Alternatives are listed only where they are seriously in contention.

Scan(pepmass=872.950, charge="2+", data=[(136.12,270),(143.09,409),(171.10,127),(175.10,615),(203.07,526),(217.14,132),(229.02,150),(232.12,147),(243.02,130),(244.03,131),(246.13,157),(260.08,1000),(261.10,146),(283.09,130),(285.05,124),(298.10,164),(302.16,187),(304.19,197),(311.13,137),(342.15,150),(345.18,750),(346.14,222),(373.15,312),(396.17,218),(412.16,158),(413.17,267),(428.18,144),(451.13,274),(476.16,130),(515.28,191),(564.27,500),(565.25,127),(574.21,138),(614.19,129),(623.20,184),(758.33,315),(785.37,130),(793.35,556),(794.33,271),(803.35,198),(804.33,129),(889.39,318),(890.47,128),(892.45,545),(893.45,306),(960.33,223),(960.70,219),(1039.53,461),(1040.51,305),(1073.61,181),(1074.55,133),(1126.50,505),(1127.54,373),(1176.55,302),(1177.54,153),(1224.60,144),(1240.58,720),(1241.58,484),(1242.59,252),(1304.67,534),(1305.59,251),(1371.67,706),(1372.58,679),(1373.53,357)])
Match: LGNGVQCLAMGWGLLGR (99%)
Mods: none | Chemical formula: C76H125N23O20S2 | Intensity explained: 29% | Source protein: Neutrophil elastase (ELANE, P08246) | Species: Homo sapiens | Residues the ladder does not order: L1-G2, G11-W12, G13-L14
Fragment matches:
a2	143.09
b2	171.10
y1	175.10
y2	232.12
b3	285.05
b4	342.15
y3	345.18
a5	413.17
y5	515.28
y7	758.33
b8	785.37
y8	889.39
y8 isotope	890.47
y9	960.33
y10	1073.61
y10 isotope	1074.55
y11	1176.55
y11 isotope	1177.54
y12	1304.67
y12 isotope	1305.59

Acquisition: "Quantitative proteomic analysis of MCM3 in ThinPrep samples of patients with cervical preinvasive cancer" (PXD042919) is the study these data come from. Organism: Homo sapiens. Sample details: material: cervical cytology cells (ThinPrep liquid-based sample); method: Orbitrap Fusion Lumos, DDA. Enzyme: trypsin. Fragments were measured at unit resolution, so match them within 0.5 m/z.